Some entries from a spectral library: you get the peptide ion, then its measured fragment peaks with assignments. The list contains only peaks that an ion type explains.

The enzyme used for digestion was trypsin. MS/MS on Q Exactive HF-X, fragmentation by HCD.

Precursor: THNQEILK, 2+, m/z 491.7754
101.07 53 imm(Q)
110.07 57 imm(H)
129.10 92 y1-H2O
130.09 55 y1-NH3
147.11 100 y1
239.12 71 b2
260.20 27 y2
372.16 25 int NQE
441.25 55 y7²⁺
610.27 34 b5
705.34 16 b6-H2O
723.35 30 b6
744.44 70 y6
Reliability: firm, 98%

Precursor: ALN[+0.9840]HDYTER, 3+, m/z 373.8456
110.07 28 imm(H)
136.08 3 imm(Y)
157.14 84 a2
158.09 5 y1-NH3
175.12 30 y1
185.13 9 b2
225.10 39 int N[+0.9840]H-CO
253.10 13 int N[+0.9840]H
304.17 5 y2
349.15 3 b6-H2O²⁺
366.18 6 int LN[+0.9840]H
368.13 12 int N[+0.9840]HD
388.19 3 y3-NH3
405.21 15 y3
410.69 62 y6²⁺
459.20 65 y7-H2O²⁺
459.69 53 y7-NH3²⁺
468.20 66 y7²⁺
515.74 25 y8-H2O²⁺
524.75 20 y8²⁺
568.28 42 y4
666.29 3 y5-NH3
683.31 100 y5
820.37 8 y6
935.39 6 y7
Reliability: firm, 99%

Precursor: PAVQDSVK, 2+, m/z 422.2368
101.07 5 imm(Q)
129.10 34 y1-H2O
130.09 31 y1-NH3
141.10 86 a2
147.11 50 y1
169.10 90 b2
200.14 4 int VQ-CO
228.14 7 int VQ
244.10 9 int QD
246.18 7 y2
268.17 16 b3
299.18 4 int AVQ
313.12 4 int QDS-H2O
329.19 5 y6-H2O²⁺
331.13 5 int QDS
333.22 28 y3
343.16 7 int VQD
396.23 8 b4
448.25 18 y4
511.26 17 b5
558.29 6 y5-H2O
559.28 14 y5-NH3
576.30 27 y5
580.28 8 b6-H2O
598.29 7 b6
675.38 80 y6
746.41 100 y7
Reliability: firm, 99%

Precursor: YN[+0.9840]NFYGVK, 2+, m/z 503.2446
120.08 9 imm(F)
129.10 13 y1-H2O
130.09 7 y1-NH3
136.08 100 imm(Y)
147.11 15 y1
246.18 5 y2
279.10 3 b2
303.21 11 y3
466.27 8 y4
613.35 7 y5
727.39 10 y6
825.39 3 y7-NH3
842.42 36 y7
Reliability: firm, 98%